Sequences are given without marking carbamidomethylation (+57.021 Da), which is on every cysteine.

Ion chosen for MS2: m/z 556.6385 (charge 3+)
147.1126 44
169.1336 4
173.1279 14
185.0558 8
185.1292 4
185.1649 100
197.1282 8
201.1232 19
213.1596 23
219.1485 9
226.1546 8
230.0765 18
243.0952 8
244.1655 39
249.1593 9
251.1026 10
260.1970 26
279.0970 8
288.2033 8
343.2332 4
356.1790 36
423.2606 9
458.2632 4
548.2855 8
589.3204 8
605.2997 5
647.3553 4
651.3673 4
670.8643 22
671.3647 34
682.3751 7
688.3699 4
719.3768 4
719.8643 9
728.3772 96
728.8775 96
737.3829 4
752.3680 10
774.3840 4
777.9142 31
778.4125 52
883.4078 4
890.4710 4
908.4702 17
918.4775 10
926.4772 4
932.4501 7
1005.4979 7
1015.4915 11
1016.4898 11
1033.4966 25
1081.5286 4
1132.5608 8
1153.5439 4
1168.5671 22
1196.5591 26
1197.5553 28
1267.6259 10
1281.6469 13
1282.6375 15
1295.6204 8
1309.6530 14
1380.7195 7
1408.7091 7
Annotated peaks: [(147.1126, "y1 +K"), (260.1970, "y2 +L"), (423.2606, "y3 +Y"), (682.3751, "y6 +TGT"), (908.4702, "y8 +PE"), (670.8643, "y11^2 +YLR"), (728.3772, "y12^2 +D"), (777.9142, "y13^2 +V"), (213.1596, "b2 +IV"), (1408.7091, "b12"), (719.3768, "y12-18^2"), (719.8643, "y12-17^2"), (185.1649, "a2"), (1380.7195, "a12"), (548.2855, "internal-DYLR"), (671.3647, "y11^2+i"), (728.8775, "y12^2+i"), (778.4125, "y13^2+i")]
Peptide call: IVDYLRPETGTYLK (high)
Mods: none
Mass error: +0.4 ppm
Explained intensity: 54%
Bond coverage: 8 of 13
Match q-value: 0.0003
From protein: Uncharacterized protein (Bd2680, Q6MJT8)
Protein's organism: Bdellovibrio bacteriovorus
Residues the ladder does not order: Y4-R6, P7-E8, T9-T11
Probably mixed in: DNMFM[Oxidation]DVPK, 2+, precursor 556.74. Ions: b2 230.0765, y2 244.1655, y3 343.2332, y4 458.2632, y5 605.2997, y6 752.3680, y7 883.4078

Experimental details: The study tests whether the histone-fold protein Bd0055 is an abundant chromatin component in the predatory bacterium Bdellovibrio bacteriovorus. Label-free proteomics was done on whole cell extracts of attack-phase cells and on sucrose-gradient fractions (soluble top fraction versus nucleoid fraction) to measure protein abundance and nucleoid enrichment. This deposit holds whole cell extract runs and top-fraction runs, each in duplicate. Recorded for this sample: organism: Bdellovibrio bacteriovorus; material: cells; extract: whole cell extract; method: Q Exactive, HCD, 120 min gradient. Enzyme: trypsin. These are HCD spectra.